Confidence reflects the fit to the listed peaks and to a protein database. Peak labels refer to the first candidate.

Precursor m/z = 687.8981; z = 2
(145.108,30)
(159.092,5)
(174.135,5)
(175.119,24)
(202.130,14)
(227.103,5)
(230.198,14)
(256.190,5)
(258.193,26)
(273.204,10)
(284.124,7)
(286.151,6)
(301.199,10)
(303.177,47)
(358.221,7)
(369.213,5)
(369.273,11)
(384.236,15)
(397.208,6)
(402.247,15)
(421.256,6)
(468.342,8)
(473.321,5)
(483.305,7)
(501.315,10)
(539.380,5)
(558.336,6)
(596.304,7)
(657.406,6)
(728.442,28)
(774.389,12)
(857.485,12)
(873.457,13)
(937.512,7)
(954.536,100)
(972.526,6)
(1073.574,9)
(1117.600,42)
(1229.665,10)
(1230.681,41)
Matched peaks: 175.12 y(1), 558.34 y(5), 728.44 y(7), 857.49 y(8), 954.54 y(9), 1117.60 y(10), 258.19 b(1), 421.26 b(2), 937.51 y(9)-NH3, 230.20 a(1), 227.10 int PE, 284.12 int PEG, 397.21 int PEGL, 596.30 int PEGLAQ, 145.11 tag ion
ID: [iTRAQ4plex]-LYPEGLAQLAR (confidence 0.99)
Modifications: an iTRAQ 4-plex tag on the N-terminus
Chemical formula: C60[13C]3H103N16[15N]O17
Matched intensity: 53%
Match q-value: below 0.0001
From protein: V-type proton ATPase subunit d 1 (Atp6v0d1, P51863)
Residues: 247-257
Organism: Mus musculus
Measured neutral mass: 1373.782 Da
Order not shown by the fragments: G5-L6, A7-A10

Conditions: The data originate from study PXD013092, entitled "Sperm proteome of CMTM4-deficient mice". Species: Mus musculus. Experimental condition: material: sperm; itraq mix: Cmtm4 knockout and wild type. The protease here was trypsin. Run on Q Exactive.